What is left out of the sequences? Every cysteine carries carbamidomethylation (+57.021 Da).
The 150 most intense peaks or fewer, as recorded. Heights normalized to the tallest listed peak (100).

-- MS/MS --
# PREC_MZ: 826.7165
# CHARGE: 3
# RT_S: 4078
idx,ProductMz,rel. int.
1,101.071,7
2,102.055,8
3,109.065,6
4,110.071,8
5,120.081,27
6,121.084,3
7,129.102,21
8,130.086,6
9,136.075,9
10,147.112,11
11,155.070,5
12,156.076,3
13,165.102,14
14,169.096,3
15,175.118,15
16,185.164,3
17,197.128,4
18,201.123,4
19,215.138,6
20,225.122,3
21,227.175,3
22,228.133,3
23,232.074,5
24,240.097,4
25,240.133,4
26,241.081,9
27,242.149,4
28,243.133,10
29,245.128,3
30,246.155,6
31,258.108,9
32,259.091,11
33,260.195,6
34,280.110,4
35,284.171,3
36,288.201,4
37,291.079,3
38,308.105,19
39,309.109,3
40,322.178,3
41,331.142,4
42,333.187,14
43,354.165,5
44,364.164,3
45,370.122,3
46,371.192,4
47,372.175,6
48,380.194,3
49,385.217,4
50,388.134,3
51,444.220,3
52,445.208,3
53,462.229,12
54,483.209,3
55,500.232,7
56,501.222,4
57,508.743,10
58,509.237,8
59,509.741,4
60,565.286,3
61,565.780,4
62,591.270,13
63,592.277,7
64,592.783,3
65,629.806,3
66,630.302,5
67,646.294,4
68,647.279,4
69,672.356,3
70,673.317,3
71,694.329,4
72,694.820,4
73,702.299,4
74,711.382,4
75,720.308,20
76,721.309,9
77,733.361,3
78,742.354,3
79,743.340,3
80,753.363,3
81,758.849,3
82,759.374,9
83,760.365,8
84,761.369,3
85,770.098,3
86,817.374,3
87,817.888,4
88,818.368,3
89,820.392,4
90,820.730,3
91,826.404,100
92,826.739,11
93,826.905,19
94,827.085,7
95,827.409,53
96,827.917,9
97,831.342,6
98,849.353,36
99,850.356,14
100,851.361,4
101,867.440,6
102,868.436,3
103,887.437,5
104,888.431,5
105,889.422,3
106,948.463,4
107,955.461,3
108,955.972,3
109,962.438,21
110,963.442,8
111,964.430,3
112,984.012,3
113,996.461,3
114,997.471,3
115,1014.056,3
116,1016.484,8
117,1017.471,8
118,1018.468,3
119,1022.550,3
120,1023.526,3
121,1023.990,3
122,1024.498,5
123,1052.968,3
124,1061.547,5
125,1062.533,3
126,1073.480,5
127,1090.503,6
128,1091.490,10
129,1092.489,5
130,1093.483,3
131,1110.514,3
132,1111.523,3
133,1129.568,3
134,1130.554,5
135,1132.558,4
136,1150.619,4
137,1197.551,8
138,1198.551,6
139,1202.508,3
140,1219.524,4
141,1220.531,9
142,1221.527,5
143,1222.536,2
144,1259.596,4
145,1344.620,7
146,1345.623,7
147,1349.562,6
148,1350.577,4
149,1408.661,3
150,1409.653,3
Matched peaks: 101.07 (imm. Q), 102.06 (imm. E), 175.12 (y1), 246.16 (y2), 333.19 (y3), 354.17 (int ELE-H2O), 370.12 (int EEQ[+0.9840]-H2O), 371.19 (b6-H2O^2), 372.18 (int ELE), 380.19 (b6^2), 388.13 (int EEQ[+0.9840]), 444.22 (b7^2), 445.21 (y4-NH3), 462.23 (y4), 500.23 (b8-NH3^2), 508.74 (b8^2), 565.29 (b9^2), 591.27 (y5), 592.28 (y5+i), 629.81 (b10^2), 630.30 (b10^2+i), 646.29 (b5), 694.33 (b11^2), 702.30 (y6-H2O), 720.31 (y6), 721.31 (y6+i), 742.35 (b6-NH3), 758.85 (b12^2), 759.37 (b6), 831.34 (y7-H2O), 849.35 (y7), 850.36 (y7+i), 851.36 (y7+2i), 887.44 (b7), 962.44 (y8), 963.44 (y8+i), 1016.48 (b8), 1073.48 (b17^2), 1091.49 (y9), 1092.49 (y9+i), 1093.48 (y9+2i), 1129.57 (b9), 1202.51 (y10-H2O), 1220.53 (y10), 1221.53 (y10+i), 1222.54 (y10+2i), 1349.56 (y11)
Peptide call: KM[+15.9949]QQNIQELEEQ[+0.9840]LEEEESAR (confidence 0.90)
Formula: C100H164N28O43S
Monoisotopic mass: 2477.1228 Da
Precursor mass error: +2.0 ppm
Share of listed intensity explained: 34%
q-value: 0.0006
Protein: Myosin-9 (MYH9, P35579)

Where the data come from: Organism(s): Homo sapiens. The study asks how oncogenic NRAS Q61 mutants are stabilised in melanoma and identifies CK1δ and the deubiquitinase USP46 as regulators. Tandem affinity purification coupled to mass spectrometry was used to find interactors of FLAG-S-tagged NRAS Q61R and USP46, compared with an empty vector control, in melanoma cells. Experimental condition: material: cells; treatment: bait: FLAG-S-USP46; extract: tandem affinity purification (anti-FLAG then S-protein). Protease used: trypsin. Fragmentation was carried out by HCD, with Q Exactive as the instrument.